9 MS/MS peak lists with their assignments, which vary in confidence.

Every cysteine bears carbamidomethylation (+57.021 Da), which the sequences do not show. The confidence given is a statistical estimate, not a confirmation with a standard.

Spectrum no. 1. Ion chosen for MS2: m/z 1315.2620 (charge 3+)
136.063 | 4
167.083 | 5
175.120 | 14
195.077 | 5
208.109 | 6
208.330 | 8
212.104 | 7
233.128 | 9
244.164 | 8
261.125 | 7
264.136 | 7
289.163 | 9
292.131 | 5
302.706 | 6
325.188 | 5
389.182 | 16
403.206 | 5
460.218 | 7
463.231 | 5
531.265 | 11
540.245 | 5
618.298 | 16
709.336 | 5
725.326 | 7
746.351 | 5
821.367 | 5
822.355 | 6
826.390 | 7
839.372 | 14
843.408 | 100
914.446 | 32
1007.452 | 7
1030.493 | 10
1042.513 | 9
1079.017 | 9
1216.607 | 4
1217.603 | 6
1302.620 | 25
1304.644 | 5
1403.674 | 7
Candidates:
1. NPSGPSPMAPAPLNTTSS(ph)PPPGNQYTPYQAPGASGANNR (0.55)
2. NPSGPSPMAPAPLNTTS(ph)SPPPGNQYTPYQAPGASGANNR (0.15)
3. NPSGPSPMAPAPLNTT(ph)SSPPPGNQYTPYQAPGASGANNR (0.10)
4. NPSGPSPMAPAPLNT(ph)TSSPPPGNQYTPYQAPGASGANNR (0.10)
Protein: Class E vacuolar protein-sorting machinery protein hse1 (hse1, Q7S6J4)
Organism: Neurospora crassa
Annotated peaks, assuming the first: 175.120 = y1, 289.163 = y2, 403.206 = y3, 531.265 = y5, 618.298 = y6, 746.351 = y8, 843.408 = y9, 914.446 = y10, 1042.513 = y11, 1302.620 = y13, 1403.674 = y14, 1030.493 = y20²⁺, 1079.017 = y21²⁺, 212.104 = b2, 540.245 = b6, 839.372 = b9, 1007.452 = b11, 1217.603 = b13, 826.390 = y9-NH3, 195.077 = b2-NH3, 821.367 = b9-H2O, 822.355 = b9-NH3, 233.128 = internal-PY-CO, 261.125 = internal-PY, 264.136 = internal-QY-CO, 292.131 = internal-QY, 325.188 = internal-PLN, 389.182 = internal-PYQ, 460.218 = internal-PYQA, 463.231 = internal-PPPGN

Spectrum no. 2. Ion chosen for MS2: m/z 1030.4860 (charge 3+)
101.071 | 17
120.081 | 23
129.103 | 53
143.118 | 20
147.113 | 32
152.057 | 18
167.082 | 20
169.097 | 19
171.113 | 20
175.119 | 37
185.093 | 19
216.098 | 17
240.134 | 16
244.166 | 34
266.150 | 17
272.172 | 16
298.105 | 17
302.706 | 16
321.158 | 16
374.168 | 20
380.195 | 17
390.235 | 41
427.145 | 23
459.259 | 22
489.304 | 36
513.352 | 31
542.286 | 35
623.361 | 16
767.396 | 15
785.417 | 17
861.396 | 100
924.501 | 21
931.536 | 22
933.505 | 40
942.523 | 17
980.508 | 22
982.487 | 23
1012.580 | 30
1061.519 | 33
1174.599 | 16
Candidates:
1. STNASQQPTPGPSSS(ph)PPTLLSLPSQEDSAK (0.25)
2. STNASQQPT(ph)PGPSSSPPTLLSLPSQEDSAK (0.15)
3. STNASQQPTPGPSS(ph)SPPTLLSLPSQEDSAK (0.05)
4. STNAS(ph)QQPTPGPSSSPPTLLSLPSQEDSAK (0.05)
Annotated peaks, assuming the first: 147.113 = y1, 861.396 = y8, 1061.519 = y10, 1174.599 = y11, 374.168 = b4, 129.103 = y1-H2O, 101.071 = Imm-Q

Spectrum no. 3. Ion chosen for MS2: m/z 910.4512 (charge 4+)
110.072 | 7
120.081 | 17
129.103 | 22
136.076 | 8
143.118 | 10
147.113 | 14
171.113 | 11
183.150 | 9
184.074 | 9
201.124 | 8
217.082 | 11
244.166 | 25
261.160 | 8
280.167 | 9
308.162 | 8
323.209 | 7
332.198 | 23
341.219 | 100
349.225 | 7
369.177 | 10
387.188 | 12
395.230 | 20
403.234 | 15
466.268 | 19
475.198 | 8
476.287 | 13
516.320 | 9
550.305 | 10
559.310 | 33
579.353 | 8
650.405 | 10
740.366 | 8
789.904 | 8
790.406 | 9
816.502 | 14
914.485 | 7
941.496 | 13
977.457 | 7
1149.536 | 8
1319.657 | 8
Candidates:
1. APNKPEGHYGIDTVVEDMNATSIATLPS(ph)PIVPPK (0.60)
Annotated peaks: 147.113 = y1, 244.166 = y2, 341.219 = y3, 171.113 = y3²⁺, 914.485 = y8, 740.366 = b14²⁺, 789.904 = b15²⁺, 977.457 = b18²⁺, 129.103 = y1-H2O, 323.209 = y3-H2O, 816.502 = y8-H3PO4, 387.188 = internal-GIDT, 475.198 = internal-LPS(ph)P, 110.072 = Imm-H, 136.076 = Imm-Y, 790.406 = b15²⁺ isotope

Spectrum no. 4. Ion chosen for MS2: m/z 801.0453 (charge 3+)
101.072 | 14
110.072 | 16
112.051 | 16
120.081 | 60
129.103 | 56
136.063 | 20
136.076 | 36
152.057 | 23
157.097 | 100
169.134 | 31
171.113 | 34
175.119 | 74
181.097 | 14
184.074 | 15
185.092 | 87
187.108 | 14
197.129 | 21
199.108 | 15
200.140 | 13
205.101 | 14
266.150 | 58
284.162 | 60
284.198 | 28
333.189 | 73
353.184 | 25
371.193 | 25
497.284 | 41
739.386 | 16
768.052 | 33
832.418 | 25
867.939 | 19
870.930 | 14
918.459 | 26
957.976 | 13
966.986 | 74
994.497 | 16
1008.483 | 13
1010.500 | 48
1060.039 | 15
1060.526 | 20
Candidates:
1. SPVSPTAGEFTFAPRQS(ph)LDSAR (0.75)
2. SPVSPTAGEFT(ph)FAPRQSLDSAR (0.15)
Protein: Uncharacterized protein (NCU00521, Q7SCL6)
Organism: Neurospora crassa
Annotated peaks, assuming the first: 175.119 = y1, 333.189 = y3, 185.092 = b2, 284.162 = b3, 371.193 = b4, 739.386 = y13-H3PO4²⁺, 832.418 = y15-H3PO4²⁺, 867.939 = y16-H3PO4²⁺, 918.459 = y17-H3PO4²⁺, 966.986 = y18-H3PO4²⁺, 1010.500 = y19-H3PO4²⁺, 1060.039 = y20-H3PO4²⁺, 266.150 = b3-H2O, 353.184 = b4-H2O, 157.097 = a2, 169.134 = internal-PV-CO, 171.113 = internal-PT-CO, 181.097 = internal-PT-H2O, 187.108 = internal-VS, 197.129 = internal-PV, 199.108 = internal-PT, 101.072 = Imm-Q, 120.081 = Imm-F

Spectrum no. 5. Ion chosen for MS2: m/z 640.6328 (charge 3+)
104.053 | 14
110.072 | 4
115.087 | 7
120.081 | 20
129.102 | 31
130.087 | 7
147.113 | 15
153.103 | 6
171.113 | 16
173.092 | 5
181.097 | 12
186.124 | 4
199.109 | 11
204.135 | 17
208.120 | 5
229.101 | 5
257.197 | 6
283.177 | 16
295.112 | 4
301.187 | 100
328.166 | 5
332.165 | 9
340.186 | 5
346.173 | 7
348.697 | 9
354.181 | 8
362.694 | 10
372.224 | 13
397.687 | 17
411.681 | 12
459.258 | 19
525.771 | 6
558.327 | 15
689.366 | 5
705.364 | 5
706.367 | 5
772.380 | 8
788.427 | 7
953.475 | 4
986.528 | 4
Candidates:
1. KKSS(ph)PMMPTFM(ox)VSAPGK (0.70)
2. KKS(ph)SPMMPTFM(ox)VSAPGK (0.25)
Protein: Mevalonate kinase (NCU03633, Q1K7Q1)
Organism: Neurospora crassa
Annotated peaks, assuming the first: 147.113 = y1, 204.135 = y2, 301.187 = y3, 372.224 = y4, 459.258 = y5, 558.327 = y6, 705.364 = y7, 953.475 = y9, 525.771 = y10²⁺, 257.197 = b2, 129.102 = b2²⁺, 130.087 = y1-NH3, 186.124 = y2-H2O, 283.177 = y3-H2O, 788.427 = y8-CH4SO, 986.528 = y10-CH4SO, 772.380 = b7-H3PO4, 171.113 = internal-PT-CO, 181.097 = internal-PT-H2O, 199.109 = internal-PT, 229.101 = internal-PM, 295.112 = internal-FM(ox), 104.053 = Imm-M, 120.081 = Imm-F

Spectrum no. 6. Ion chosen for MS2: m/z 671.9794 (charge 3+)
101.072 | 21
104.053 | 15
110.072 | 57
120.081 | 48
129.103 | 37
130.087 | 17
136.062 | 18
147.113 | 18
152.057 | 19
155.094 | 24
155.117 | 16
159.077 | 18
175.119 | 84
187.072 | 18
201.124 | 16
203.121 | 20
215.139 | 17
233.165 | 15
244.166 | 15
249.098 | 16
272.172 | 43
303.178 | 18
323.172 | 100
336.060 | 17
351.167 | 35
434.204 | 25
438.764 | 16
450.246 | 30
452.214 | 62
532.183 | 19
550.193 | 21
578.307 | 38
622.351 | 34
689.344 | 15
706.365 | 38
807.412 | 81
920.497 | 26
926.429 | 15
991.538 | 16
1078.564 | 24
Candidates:
1. (pyro)-QGS(ph)LTGESLSALTQQFQR (0.95)
Mods: cyclisation to pyroglutamate on the N-terminus and phosphorylation on S3
Elemental formula: C82H133N24O33P
Mass error: -2.0 ppm
Intensity explained: 56%
Protein: Spindle poison sensitivity protein Scp3 (NCU05007, Q7RWD0)
Organism: Neurospora crassa
Annotated peaks: 175.119 = y1, 303.178 = y2, 450.246 = y3, 578.307 = y4, 706.365 = y5, 807.412 = y6, 920.497 = y7, 991.538 = y8, 1078.564 = y9, 336.060 = b3, 550.193 = b5, 689.344 = y5-NH3, 351.167 = b4-H3PO4, 452.214 = b5-H3PO4, 532.183 = b5-H2O, 159.077 = internal-TG, 187.072 = internal-GE, 201.124 = internal-SL, 215.139 = internal-LT, 101.072 = Imm-Q, 120.081 = Imm-F

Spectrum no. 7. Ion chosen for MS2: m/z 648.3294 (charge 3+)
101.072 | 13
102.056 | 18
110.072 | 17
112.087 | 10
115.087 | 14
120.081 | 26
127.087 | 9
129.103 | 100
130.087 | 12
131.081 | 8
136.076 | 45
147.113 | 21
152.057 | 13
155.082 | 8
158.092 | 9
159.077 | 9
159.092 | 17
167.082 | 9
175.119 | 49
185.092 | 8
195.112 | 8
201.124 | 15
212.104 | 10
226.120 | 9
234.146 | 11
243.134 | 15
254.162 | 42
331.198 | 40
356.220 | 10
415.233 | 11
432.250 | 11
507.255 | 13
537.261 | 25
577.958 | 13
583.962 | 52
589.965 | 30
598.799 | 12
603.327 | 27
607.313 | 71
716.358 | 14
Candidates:
1. VKLELLSASSTS(ph)SQTPSK (0.25)
2. VKLELLSASSTSS(ph)QTPSK (0.25)
3. VKLELLSASSTSSQT(ph)PSK (0.10)
4. VKLELLS(ph)ASSTSSQTPSK (0.10)
Annotated peaks, assuming the first: 147.113 = y1, 234.146 = y2, 331.198 = y3, 432.250 = y4, 129.103 = y1-H2O, 130.087 = y1-NH3, 716.358 = y7-H3PO4, 101.072 = Imm-Q, 102.056 = Imm-E

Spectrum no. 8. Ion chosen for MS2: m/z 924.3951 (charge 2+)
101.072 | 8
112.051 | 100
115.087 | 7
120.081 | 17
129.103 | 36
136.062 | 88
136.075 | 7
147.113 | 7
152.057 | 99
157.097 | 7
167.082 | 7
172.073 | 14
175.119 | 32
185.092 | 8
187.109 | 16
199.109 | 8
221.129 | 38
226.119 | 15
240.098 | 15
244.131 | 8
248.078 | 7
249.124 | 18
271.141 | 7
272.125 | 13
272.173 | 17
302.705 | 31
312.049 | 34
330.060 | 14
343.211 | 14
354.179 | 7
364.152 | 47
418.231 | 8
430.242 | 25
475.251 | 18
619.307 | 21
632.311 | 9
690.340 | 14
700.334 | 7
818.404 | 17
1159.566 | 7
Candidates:
1. TFDVGAS(ph)SANGAAGSGPSSK (0.50)
2. TFDVGASS(ph)ANGAAGSGPSSK (0.40)
Protein: U2 small nuclear ribonucleoprotein A' (lea-1, Q7S9P4)
Organism: Neurospora crassa
Annotated peaks, assuming the first: 147.113 = y1, 418.231 = y4, 475.251 = y5, 619.307 = y7, 690.340 = y8, 818.404 = y10, 249.124 = b2, 364.152 = b3, 129.103 = y1-H2O, 221.129 = a2, 272.125 = internal-DVG, 120.081 = Imm-F

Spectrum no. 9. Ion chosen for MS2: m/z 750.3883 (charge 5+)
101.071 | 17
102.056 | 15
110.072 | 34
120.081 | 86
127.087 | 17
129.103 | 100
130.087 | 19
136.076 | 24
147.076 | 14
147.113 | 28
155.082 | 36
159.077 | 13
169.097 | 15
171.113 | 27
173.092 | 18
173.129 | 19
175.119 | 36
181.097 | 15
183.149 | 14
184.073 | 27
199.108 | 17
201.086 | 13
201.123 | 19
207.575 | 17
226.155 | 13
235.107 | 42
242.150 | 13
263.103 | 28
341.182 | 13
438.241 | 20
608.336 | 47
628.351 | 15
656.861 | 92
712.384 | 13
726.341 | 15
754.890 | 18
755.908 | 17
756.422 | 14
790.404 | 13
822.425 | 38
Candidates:
1. GPVSPAPSIQQQSKTPPVVAST(ph)PTPPPAKPTAPSHGR (0.20)
2. GPVSPAPSIQQQSKT(ph)PPVVASTPTPPPAKPTAPSHGR (0.15)
3. GPVSPAPSIQQQSKTPPVVAS(ph)TPTPPPAKPTAPSHGR (0.10)
4. GPVSPAPS(ph)IQQQSKTPPVVASTPTPPPAKPTAPSHGR (0.05)
Annotated peaks, assuming the first: 175.119 = y1, 822.425 = y8, 608.336 = y12²⁺, 656.861 = y13²⁺, 755.908 = y15²⁺, 155.082 = b2, 341.182 = b4, 438.241 = b5, 127.087 = a2, 226.155 = a3, 101.071 = Imm-Q, 110.072 = Imm-H

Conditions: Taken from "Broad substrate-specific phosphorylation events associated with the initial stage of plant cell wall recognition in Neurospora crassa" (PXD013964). Organism of origin: Neurospora crassa. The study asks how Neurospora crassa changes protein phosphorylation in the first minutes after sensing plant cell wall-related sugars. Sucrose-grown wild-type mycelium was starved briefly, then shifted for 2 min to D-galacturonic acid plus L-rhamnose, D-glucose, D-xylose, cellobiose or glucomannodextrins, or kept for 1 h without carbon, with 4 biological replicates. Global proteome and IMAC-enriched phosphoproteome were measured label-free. The protease used was trypsin. These spectra were measured on Q Exactive.